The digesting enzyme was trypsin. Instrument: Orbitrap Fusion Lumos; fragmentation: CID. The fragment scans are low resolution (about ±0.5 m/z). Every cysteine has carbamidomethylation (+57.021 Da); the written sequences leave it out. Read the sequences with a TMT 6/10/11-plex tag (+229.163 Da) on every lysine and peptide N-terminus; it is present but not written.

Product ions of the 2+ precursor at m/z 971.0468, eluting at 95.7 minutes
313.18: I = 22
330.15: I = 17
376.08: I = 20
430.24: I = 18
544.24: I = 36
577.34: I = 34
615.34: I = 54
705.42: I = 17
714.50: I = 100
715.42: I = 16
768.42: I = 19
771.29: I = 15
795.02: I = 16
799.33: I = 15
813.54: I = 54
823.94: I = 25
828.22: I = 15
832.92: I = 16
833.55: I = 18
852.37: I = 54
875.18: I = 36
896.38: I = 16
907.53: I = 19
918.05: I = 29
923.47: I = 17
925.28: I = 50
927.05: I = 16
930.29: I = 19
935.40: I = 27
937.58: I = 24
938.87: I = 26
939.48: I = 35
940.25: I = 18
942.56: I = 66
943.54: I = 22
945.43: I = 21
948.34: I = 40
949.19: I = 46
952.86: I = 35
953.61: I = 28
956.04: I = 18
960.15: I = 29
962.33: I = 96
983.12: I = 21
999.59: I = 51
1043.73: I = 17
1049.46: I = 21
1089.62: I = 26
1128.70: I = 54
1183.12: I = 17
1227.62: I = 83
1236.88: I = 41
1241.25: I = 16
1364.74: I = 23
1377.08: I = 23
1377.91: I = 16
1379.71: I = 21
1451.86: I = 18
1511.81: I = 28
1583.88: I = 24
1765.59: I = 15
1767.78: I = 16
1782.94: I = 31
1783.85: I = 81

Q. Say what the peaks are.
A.
y3 +SNK: 577.34
y4 +Q: 705.42
y5 +F: 852.37
y6 +F: 999.59
y7 +E: 1128.70
y8 +V: 1227.62
y11 +NAV: 1511.81
b2 +TV: 430.24
b3 +N: 544.24
b4 +A: 615.34
b5 +V: 714.50
b6 +V: 813.54
b7 +E: 942.56
b8 +F: 1089.62
b10 +FQ: 1364.74
b11 +S: 1451.86
y10-H2O: 1379.71
precursor-H2O²⁺: 962.33
b5+i: 715.42
b7+i: 943.54

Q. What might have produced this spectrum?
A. {"TVNAVVEFFQSNK": "confident"}

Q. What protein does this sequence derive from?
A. Intermembrane lipid transfer protein VPS13C (VPS13C, Q709C8), residues 640 to 652.

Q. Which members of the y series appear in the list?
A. y3, y4, y5, y6, y7, y8 and y11.

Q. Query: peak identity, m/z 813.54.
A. What appears at m/z 813.54 is b6, namely the first 6 residues (TVNAVV), charge 1+.

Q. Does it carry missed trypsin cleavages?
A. None were missed.